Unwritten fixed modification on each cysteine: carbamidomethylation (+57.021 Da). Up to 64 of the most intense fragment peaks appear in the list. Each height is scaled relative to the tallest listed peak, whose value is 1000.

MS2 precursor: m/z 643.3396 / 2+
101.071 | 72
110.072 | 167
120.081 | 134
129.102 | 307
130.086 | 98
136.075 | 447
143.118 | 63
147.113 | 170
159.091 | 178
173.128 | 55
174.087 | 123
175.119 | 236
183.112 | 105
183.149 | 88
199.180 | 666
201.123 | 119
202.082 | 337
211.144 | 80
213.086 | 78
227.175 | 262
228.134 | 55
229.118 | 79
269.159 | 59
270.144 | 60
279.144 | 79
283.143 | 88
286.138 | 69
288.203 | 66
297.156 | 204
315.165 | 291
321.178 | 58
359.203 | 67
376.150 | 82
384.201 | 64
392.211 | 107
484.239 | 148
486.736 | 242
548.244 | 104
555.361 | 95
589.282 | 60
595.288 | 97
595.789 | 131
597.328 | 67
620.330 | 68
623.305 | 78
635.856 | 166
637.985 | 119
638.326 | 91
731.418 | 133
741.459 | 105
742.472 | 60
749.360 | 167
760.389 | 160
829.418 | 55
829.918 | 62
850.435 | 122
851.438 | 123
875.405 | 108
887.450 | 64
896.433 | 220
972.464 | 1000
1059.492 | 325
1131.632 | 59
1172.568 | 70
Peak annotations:
147.11: y1
321.18: y3
392.21: y4
620.33: y6
749.36: y7
896.43: y8
1059.49: y9
1172.57: y10
227.18: b2
129.10: y1-H2O
130.09: y1-NH3
199.18: a2
120.08: imm(F)
136.08: imm(Y)
Matches:
- IIYFEEVASSK	very strong
Molecular formula: C60H92N12O19
Calculated mass: 1284.6602 Da
Precursor mass error: +3.5 ppm
Cleavages seen: 8 of 10
Protein match: Zn(II)-binding lipoprotein (BATR1942_20055, A0ABM5M450)
Residues: 263-273
Taxon: Bacillus atrophaeus
Looks chimeric with: NSLPDYLSSYK (2+), giving b2 202.08, b3 315.17, y4 484.24, y6 760.39, y8 972.46

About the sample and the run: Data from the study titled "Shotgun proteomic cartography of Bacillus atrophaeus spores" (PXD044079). Sample: Bacillus atrophaeus ATCC 9372. Experimental condition: strain: ATCC 9372; material: spores; extract: SDS-PAGE single band, trypsin digest. The digesting enzyme was trypsin. Data were collected on Q Exactive HF.